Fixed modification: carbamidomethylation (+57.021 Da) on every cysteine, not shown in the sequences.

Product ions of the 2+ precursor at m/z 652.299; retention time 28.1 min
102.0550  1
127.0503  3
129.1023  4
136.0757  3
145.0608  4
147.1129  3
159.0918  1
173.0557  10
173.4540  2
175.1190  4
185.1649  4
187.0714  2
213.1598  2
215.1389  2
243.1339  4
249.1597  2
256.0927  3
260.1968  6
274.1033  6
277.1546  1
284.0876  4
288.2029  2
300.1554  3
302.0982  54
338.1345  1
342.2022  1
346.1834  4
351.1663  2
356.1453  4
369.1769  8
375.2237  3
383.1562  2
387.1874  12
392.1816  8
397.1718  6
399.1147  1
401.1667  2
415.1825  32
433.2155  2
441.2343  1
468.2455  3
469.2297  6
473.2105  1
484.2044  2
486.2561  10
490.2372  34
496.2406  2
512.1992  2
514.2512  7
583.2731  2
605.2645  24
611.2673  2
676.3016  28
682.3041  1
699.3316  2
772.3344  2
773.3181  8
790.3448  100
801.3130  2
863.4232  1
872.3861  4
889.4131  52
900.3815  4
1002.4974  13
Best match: N[Deamidated]GELVNADGSGNR
Match probability: 0.99
Modified residues: deamidation on N1; Calculated mass: 1302.5800 Da; Explained intensity: 84%; Bond coverage: 10 of 12; Protein: LUD domain-containing protein (SMUL_0980, A0AA86AMC9); Organism: Sulfurospirillum multivorans; Residues the ladder does not order: N1-G2, G11-N12
Fragment annotation:
* 790.3448 = y_8
* 302.0982 = b_3
* 889.4131 = y_9
* 490.2372 = y_5
* 415.1825 = b_4
* 676.3016 = y_7
* 605.2645 = y_6
* 1002.4974 = y_10
* 387.1874 = a_4
* 486.2561 = a_5
* 173.0557 = b_2
* 773.3181 = y_8-NH3
* 514.2512 = b_5
* 274.1033 = a_3
* 397.1718 = b_4-H2O
* 175.1190 = y_1
* 284.0876 = b_3-H2O
* 145.0608 = a_2
* 872.3861 = y_9-NH3
* 243.1339 = int EL
* 185.1649 = int LV-CO
* 346.1834 = y_3
* 300.1554 = int GEL
* 433.2155 = y_4
* 496.2406 = b_5-H2O
* 213.1598 = int LV
* 772.3344 = y_8-H2O
* 187.0714 = int GE
* 215.1389 = int EL-CO
* 699.3316 = b_7
* 611.2673 = b_6-NH3
* 473.2105 = y_5-NH3
* 342.2022 = int ELV
* 682.3041 = b_7-NH3
* 102.0550 = immonium E

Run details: The study's record names Sulfurospirillum multivorans and Sulfurospirillum cavolei NBRC 109482. Proteomics of Sulfurospirillum multivorans and Sulfurospirillum cavolei to study fermentative hydrogen production. Cells were grown on pyruvate alone (fermentation) or pyruvate with fumarate as electron acceptor (respiration), and their proteomes were compared to identify the hydrogenase and enzymes involved in fermentation. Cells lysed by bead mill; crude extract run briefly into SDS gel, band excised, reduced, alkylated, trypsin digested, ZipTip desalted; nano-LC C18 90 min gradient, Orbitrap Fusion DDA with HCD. The sample: material: cells; extract: crude extract, short SDS gel cleanup. Proteolysis was carried out with trypsin. How were the spectra acquired? On Orbitrap Fusion, using HCD.